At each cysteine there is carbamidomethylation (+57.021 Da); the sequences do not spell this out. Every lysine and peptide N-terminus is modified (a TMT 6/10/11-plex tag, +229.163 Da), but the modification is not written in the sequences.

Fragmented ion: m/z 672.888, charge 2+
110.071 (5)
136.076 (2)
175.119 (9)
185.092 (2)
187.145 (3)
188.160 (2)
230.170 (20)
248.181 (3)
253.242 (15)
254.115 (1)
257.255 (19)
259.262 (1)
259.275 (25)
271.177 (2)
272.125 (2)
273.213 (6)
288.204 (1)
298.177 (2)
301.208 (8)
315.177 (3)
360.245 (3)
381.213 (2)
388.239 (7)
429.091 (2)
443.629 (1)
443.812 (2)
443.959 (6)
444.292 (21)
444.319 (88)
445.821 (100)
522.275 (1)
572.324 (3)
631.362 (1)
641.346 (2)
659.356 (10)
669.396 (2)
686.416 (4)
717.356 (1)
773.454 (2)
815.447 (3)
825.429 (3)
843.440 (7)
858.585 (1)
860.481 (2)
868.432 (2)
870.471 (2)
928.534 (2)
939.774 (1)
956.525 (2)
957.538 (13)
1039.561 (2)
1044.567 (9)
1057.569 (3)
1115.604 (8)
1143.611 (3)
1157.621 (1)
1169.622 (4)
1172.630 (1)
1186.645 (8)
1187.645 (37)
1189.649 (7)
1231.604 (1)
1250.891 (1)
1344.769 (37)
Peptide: ASPSSPSLTIR
Assignment confidence: 0.99
Other candidates: none
Modifications: only the fixed ones | Chemical formula: C55[13C]4H102N15[15N]O19 | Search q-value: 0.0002 | Protein: Collagen, type VI, alpha (MGAL_10B022863, A0A8B6H779) | Species: Mytilus galloprovincialis | Neutral mass: 1343.761 Da | Order not shown by the fragments: P6-S7
Assigned peaks:
175.12: y1
230.17: cleaved tag
271.18: y2-NH3
273.21: a1
288.20: y2
301.21: b1
360.25: a2
388.24: b2
572.32: b4
631.36: a5
641.35: b5-H2O
659.36: b5
669.40: y6-NH3
686.42: y6
773.45: y7
815.45: a7
825.43: b7-H2O
843.44: b7
860.48: y8
928.53: a8
956.53: b8
957.54: y9
1039.56: b9-H2O
1044.57: y10
1057.57: b9
1344.77: precursor

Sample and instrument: This one is from Mytilus galloprovincialis. Conditions of this sample: run type: fraction series; material: gills; mixed conditions: control, solvent control (acetone) and TDCPP 10 µg/L at 7 and 28 days; extract: high pH reversed-phase peptide fraction; fraction: fraction 7. enzyme=trypsin. Data were collected on LTQ Orbitrap Elite.